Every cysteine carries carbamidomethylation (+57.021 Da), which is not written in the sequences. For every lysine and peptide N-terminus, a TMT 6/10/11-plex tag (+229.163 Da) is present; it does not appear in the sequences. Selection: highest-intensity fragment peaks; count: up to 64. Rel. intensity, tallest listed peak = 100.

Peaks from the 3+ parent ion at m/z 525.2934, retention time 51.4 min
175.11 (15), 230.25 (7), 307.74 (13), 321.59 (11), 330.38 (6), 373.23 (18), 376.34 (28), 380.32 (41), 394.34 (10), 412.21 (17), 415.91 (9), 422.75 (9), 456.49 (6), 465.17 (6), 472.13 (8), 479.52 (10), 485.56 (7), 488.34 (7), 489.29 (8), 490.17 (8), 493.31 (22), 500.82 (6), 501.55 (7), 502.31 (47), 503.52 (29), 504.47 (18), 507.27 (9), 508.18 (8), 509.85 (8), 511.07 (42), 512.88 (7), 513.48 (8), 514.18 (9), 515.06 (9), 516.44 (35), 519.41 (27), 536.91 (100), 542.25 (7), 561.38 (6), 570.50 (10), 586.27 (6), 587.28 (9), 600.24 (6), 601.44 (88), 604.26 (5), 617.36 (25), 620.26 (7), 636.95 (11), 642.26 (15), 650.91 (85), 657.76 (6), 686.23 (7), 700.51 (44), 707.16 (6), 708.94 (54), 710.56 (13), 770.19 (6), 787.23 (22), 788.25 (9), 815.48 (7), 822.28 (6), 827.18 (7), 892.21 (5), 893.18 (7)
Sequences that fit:
1. RSWQGLDEVVR	99%
Mods: only the fixed ones
Precursor mass error: +0.5 ppm
Explained intensity: 45%
Backbone bonds with an ion: 7 of 10
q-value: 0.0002
Protein: Vacuolar protein sorting-associated protein 33B (VPS33B, Q9H267)
Position in protein: 532-542
Neutral mass: 1572.858 Da
Identified fragments:
b7^2: 536.91
b8^2: 601.44
b9^2: 650.91
y4: 502.31
b10^2: 700.51
prec-18^3: 519.41
y5: 617.36
y3: 373.23
y1: 175.11
b6^2: 479.52
y7^2 or b4^2: 394.34
b5^2: 422.75
y9-18^2: 542.25
y5-17: 600.24
b3^2: 330.38

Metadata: This one is from Homo sapiens. Sample conditions: run type: fraction series; material: hiPSC-derived pancreatic endocrine cells and adult pancreatic islets (mixed in TMT pool); extract: basic pH reversed-phase peptide fraction. The sample was digested using trypsin. Measured on Orbitrap Fusion (CID). Expect fragment mass errors of up to 0.5 m/z.